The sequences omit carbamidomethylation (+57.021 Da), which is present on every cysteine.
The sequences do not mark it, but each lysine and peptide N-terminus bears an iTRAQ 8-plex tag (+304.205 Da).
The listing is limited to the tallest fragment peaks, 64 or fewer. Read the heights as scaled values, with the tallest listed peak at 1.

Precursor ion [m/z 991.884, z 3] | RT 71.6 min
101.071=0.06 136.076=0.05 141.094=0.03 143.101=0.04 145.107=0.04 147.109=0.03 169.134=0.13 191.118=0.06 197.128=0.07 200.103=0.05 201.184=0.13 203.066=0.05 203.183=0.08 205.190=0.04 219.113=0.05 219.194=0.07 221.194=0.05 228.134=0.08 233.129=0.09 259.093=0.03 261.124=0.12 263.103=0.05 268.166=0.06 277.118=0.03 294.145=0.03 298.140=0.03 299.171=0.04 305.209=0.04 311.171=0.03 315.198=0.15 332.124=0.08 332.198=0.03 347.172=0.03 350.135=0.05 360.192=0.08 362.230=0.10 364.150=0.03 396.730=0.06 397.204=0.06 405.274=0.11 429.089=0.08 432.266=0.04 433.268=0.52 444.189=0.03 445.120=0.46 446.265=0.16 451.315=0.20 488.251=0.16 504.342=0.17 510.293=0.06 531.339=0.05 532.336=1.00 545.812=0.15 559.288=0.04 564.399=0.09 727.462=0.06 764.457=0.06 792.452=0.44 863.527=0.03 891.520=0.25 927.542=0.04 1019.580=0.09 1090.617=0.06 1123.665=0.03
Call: GAVPYVQAFDSLLANPVAEYLK
Match confidence: very high, 99%
Alternative assignments: n/a
Modifications: only the fixed ones; Formula: C125[13C]14H217N31[15N]2O38; Calculated mass: 2972.6473 Da; Explained intensity: 71%; Backbone bonds with an ion: 12 of 21; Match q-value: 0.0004
Ion assignments: 532.34 = b3, 433.27 = b2, 792.45 = b5, 891.52 = b6, 451.32 = y1, 504.34 = a3, 488.25 = PYVQ internal, 169.13 = VP-CO internal, 261.12 = PY internal, 405.27 = a2, 362.23 = b1, 1019.58 = b7, 233.13 = PY-CO internal, 564.40 = y2, 228.13 = VQ internal, 332.12 = FDS-H2O internal, 360.19 = VPY internal, 197.13 = VP internal, 1090.62 = b8, 191.12 = AF-CO internal, 727.46 = y3, 268.17 = AVP internal, 101.07 = immonium Q, 397.20 = PVAE internal, 764.46 = a5, 263.10 = FD internal, 203.07 = DS internal, 200.10 = QA internal, 136.08 = immonium Y, 219.11 = AF internal, 350.14 = FDS internal, 299.17 = VQA internal, 927.54 = y5, 559.29 = PYVQA internal, 305.21 = whole tag, 863.53 = a6, 311.17 = NPV internal, 364.15 = AEY internal, 1123.67 = y7, 347.17 = QAF internal

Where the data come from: Species sampled: Rattus rattus. Recorded for this sample: material: INS-1E insulinoma cells; strain: INS-1E. Enzymatic digestion was performed using trypsin. The measurements used LTQ Orbitrap Velos as the mass spectrometer and HCD for fragmentation.